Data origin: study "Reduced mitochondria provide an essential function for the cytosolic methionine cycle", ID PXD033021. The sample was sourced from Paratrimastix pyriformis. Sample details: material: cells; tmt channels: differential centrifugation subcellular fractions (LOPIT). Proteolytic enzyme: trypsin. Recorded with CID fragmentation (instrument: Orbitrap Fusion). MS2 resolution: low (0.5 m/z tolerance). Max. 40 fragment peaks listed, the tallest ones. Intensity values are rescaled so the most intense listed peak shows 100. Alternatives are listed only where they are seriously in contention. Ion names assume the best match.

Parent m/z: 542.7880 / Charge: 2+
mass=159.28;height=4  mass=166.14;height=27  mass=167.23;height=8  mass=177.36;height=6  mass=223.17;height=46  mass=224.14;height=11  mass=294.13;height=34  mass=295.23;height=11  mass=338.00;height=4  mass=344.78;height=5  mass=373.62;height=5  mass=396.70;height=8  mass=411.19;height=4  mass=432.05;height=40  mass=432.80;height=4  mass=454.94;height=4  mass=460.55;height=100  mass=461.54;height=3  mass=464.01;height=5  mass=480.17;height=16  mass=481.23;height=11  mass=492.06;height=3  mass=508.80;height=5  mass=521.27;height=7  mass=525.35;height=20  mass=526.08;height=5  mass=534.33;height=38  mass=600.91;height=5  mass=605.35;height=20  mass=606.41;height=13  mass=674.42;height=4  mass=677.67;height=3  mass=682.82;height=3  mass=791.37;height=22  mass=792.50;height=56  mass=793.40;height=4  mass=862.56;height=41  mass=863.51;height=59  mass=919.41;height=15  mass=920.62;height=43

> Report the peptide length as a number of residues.
It has 7 residues.

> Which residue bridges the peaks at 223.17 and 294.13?
Spacing 70.96 -> alanine (A), residue mass 71.04.

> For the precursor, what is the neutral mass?
1083.561 Da [(m/z − 1.00728) × 2].

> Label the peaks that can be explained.
166.14 is y1, 223.17 is y2, 294.13 is y3, 480.17 is y4, 492.06 is b2, 605.35 is b3, 791.37 is b4, 862.56 is b5, 919.41 is b6

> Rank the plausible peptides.
(+229.16)-DFLWAGF
Chance of being right: 99%

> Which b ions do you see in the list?
b2, b3, b4, b5 and b6.

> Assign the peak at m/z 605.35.
The peak at m/z 605.35 is the ion b3, which here means the first 3 residues (DFL), charge 1+.

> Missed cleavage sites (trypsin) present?
There are none.

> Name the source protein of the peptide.
phosphoenolpyruvate carboxykinase (GTP) (PAPYR_1883, A0ABQ8UUK3), residues 594 to 600.